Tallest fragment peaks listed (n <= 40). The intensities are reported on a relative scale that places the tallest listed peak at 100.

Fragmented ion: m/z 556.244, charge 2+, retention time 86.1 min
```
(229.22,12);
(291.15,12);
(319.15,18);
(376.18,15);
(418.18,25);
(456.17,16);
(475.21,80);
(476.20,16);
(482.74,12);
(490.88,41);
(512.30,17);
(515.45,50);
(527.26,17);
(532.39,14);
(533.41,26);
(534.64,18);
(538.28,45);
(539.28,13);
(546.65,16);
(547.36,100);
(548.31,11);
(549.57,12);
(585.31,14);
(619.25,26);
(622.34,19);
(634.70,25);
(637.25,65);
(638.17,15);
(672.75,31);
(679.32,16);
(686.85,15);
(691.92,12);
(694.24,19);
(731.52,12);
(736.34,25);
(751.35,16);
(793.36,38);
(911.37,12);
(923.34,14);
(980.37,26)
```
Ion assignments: 418.18 y5, 475.21 y6 +G, 622.34 y7 +F, 679.32 y8 +G, 736.34 y9 +G, 793.36 y10 +G, 319.15 b4, 376.18 b5 +G, 637.25 b8 +GGF, 694.24 b9 +G, 751.35 b10 +G, 923.34 b12 +DG, 980.37 b13 +G, 619.25 b8-H2O, 291.15 a4, 547.36 precursor-H2O²⁺, 476.20 y6 isotope, 638.17 b8 isotope
Putative IDs:
  GGGFGGGFGGDGGL (prob. 0.99)
Calculated mass: 1110.4730 Da
Matched intensity: 55%
Cleavages seen: 9 of 13
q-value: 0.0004
Protein: Keratin, type I cytoskeletal 10 (KRT10, P13645)
Protein's organism: Homo sapiens
Observed mass: 1110.473 Da

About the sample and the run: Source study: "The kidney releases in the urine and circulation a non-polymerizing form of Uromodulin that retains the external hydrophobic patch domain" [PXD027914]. Taxon: Homo sapiens. Experimental condition: method: Orbitrap Fusion Lumos, chymotrypsin digest, CID. The protease here was chymotrypsin. These are CID spectra. The fragment scans are low resolution (about ±0.5 m/z).